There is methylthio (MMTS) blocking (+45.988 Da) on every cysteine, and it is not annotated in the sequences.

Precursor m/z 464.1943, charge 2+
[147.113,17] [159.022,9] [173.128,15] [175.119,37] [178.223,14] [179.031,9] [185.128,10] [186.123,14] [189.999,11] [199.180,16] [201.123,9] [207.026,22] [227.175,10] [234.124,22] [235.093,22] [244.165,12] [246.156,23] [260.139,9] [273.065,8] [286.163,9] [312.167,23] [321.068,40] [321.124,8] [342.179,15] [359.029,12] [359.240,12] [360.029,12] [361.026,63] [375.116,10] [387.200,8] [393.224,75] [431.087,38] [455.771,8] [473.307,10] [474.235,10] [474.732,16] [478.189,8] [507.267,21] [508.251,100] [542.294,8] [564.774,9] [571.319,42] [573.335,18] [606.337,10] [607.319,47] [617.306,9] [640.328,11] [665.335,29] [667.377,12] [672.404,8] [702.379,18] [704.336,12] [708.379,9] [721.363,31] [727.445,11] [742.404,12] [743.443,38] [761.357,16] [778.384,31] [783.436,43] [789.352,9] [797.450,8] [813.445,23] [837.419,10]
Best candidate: CGNVN(deam)FAR (confidence 0.99)
Modified residues: deamidation on N5 | Mass error: +0.2 ppm | Intensity explained: 35% | Protein's organism: Mus musculus | Precursor neutral mass: 926.374 Da | Order taken from the database: none
Peaks accounted for: 175.12 y1, 246.16 y2, 393.22 y3, 508.25 y4, 607.32 y5, 721.36 y6, 778.38 y7, 207.03 b2, 321.07 b3, 704.34 y6-17, 761.36 y7-17, 179.03 a2

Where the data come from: organism=Mus musculus. Experimental condition: strain: TSGFP trophoblast stem cell line; material: trophoblast stem cells; genotype: Tbl1x-3xFlag overexpression; treatment: PD0325901; dose: 3 µM; extract: anti-FLAG co-immunoprecipitation of nuclear extract, on-bead digest; method: Orbitrap Fusion Lumos. The peptides come from proteins digested with trypsin. The technique used to fragment the peptides was HCD.